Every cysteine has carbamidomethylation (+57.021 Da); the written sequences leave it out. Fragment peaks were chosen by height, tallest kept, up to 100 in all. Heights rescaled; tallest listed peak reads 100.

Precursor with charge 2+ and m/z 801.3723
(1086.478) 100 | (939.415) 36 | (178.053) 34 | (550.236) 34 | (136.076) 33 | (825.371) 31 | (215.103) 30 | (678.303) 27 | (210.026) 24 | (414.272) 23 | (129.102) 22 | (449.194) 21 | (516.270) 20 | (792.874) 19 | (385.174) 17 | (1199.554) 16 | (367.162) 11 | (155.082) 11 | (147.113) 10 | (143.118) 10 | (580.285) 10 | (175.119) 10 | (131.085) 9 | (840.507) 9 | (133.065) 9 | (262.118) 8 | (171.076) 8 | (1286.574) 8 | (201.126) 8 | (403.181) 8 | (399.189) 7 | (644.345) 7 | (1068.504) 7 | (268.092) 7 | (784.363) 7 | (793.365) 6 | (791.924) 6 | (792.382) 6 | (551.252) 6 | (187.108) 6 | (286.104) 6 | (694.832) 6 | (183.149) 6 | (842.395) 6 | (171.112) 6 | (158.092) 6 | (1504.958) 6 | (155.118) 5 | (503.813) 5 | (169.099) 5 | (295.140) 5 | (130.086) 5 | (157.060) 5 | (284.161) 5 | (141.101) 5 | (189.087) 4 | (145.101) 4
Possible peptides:
* VDTSIFNFQTCNR (confidence 99%)
Modifications: only the fixed ones; Formula: C68H104N20O23S; Theoretical neutral mass: 1600.7304 Da; Error: -0.2 ppm; Matched intensity: 54%; Bond coverage: 10 of 12; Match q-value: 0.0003; Protein match: Uncharacterized protein (DDB_G0287841, Q54JR1); Position in protein: 68-80; Species: Dictyostelium discoideum; Observed mass: 1600.730 Da
Matched peaks:
  175.12 y1 +R
  449.19 y3 +CN
  550.24 y4 +T
  678.30 y5 +Q
  825.37 y6 +F
  939.42 y7 +N
  1086.48 y8 +F
  1199.55 y9 +I
  1286.57 y10 +S
  215.10 b2 +VD
  403.18 b4 +TS
  516.27 b5 +I
  158.09 y1-NH3
  385.17 b4-H2O
  187.11 a2
  792.38 precursor-H2O++
  792.87 precursor-NH3++
  171.08 internal TS-H2O
  189.09 internal TS
  262.12 internal FN

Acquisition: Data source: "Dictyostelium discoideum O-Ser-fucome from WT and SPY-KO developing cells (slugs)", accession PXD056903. Taxon: Dictyostelium discoideum. Recorded for this sample: strain: AX3; genotype: wild type; treatment: immunoprecipitation with anti-O-Ser-fucose antibody; extract: anti-FOS immunoprecipitate. Protein digestion was performed with trypsin. Acquisition: HCD on Q Exactive Plus.